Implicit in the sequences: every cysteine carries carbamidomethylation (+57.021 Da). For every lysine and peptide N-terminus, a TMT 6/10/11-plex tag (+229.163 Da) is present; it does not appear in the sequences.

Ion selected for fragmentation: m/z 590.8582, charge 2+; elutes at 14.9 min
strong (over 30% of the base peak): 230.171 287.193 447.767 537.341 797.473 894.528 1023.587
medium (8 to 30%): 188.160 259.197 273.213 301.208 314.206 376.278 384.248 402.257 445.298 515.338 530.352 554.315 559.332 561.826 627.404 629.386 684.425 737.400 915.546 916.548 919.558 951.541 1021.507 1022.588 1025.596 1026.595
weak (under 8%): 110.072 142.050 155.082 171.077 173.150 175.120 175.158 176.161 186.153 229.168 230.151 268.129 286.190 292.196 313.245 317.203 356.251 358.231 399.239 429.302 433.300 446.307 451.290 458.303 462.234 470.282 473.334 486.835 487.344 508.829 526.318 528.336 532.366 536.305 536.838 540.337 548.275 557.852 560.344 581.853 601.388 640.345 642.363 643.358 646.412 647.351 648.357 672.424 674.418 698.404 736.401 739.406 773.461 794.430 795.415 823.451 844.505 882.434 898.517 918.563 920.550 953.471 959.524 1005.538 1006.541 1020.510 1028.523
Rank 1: GPP[Oxidation]GPPGK
Probability correct: 90%
Theoretical neutral mass: 1179.7018 Da | Precursor mass error: +0.1 ppm | Cleavages seen: 7 of 7 | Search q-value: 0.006
Marked peaks: 230.171 = whole tag, 259.197 = a1, 268.129 = PP[Oxidation]G internal, 287.193 = b1, 314.206 = y4^2, 356.251 = a2, 376.278 = y1, 384.248 = b2, 399.239 = y6^2, 433.300 = y2, 447.767 = y7^2, 462.234 = PP[Oxidation]GPP internal, 526.318 = a4, 530.352 = y3, 536.305 = b4-18, 554.315 = b4, 581.853 = precursor-18^2, 627.404 = y4, 684.425 = y5, 797.473 = y6, 894.528 = y7

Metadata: The sample was obtained from Homo sapiens. Recorded for this sample: run type: fraction series; material: synovial tissue; mixed groups: rheumatoid arthritis pools and osteoarthritis pools; extract: high pH reversed-phase peptide fraction. The proteins underwent trypsin digestion. The mass spectrometer used was Q Exactive, with HCD as the fragmentation method.